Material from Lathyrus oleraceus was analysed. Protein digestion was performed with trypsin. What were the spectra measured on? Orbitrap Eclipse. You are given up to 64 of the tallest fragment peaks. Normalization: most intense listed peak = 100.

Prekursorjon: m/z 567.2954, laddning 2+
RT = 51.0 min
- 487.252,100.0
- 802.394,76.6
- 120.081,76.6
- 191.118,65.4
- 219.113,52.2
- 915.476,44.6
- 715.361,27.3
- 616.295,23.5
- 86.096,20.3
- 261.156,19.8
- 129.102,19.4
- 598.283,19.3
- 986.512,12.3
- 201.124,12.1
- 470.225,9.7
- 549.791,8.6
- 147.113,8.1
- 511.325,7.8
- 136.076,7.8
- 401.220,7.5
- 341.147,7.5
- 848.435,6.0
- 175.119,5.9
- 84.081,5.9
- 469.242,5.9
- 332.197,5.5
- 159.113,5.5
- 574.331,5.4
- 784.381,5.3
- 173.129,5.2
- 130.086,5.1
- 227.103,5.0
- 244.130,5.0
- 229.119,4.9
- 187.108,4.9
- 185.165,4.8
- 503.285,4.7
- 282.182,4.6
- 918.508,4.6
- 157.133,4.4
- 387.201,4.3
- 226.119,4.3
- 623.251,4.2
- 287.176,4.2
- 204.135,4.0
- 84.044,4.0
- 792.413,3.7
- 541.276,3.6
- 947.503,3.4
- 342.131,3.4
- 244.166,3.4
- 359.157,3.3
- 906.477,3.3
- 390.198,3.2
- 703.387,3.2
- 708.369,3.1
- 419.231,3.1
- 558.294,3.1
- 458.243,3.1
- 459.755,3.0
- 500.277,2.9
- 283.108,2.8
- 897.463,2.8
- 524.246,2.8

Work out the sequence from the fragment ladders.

Converting the precursor at m/z 567.2954 (2+) to neutral mass gives 1132.576 Da.

y ions: C-terminus first, starting mass water plus a proton (19.018):
y1 147.113: +128.095 = K
y2 261.156: +114.043 = N
y3 390.198: +129.042 = E
y4 487.252: +97.054 = P
y5 616.295: +129.043 = E
y6 715.361: +99.066 = V
y7 802.394: +87.033 = S
y8 915.476: +113.082 = L/I
y9 986.512: +71.036 = A
Step from the last y ion to MH+: 147.07 = F

b series from the N-terminal end, starting value H+ (1.007):
b2 219.113: +218.106 = possibly A + F
b3 332.197: +113.084 = L/I
b4 419.231: +87.034 = S

The peptide FALSVEPENK is the match, with a theoretical mass of 1132.576 Da. These steps cannot tell L from I.

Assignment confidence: 99%
Identified fragments: 147.11 = y1 +K | 261.16 = y2 +N | 390.20 = y3 +E | 487.25 = y4 +P | 616.30 = y5 +E | 715.36 = y6 +V | 802.39 = y7 +S | 915.48 = y8 +L | 458.24 = y8^2+ | 986.51 = y9 +A | 219.11 = b2 +FA | 332.20 = b3 +L | 419.23 = b4 +S | 129.10 = y1-H2O | 130.09 = y1-NH3 | 244.13 = y2-NH3 | 469.24 = y4-H2O | 470.23 = y4-NH3 | 598.28 = y5-H2O | 784.38 = y7-H2O | 897.46 = y8-H2O | 401.22 = b4-H2O | 191.12 = a2 | 558.29 = precursor-H2O^2+ | 159.11 = internal SV-CO | 173.13 = internal LS-CO | 187.11 = internal SV | 201.12 = internal LS | 227.10 = internal EP | 229.12 = internal VE | 341.15 = internal PEN | 84.04 = immonium E-H2O | 84.08 = immonium K-NH3 | 86.10 = immonium L/I | 120.08 = immonium F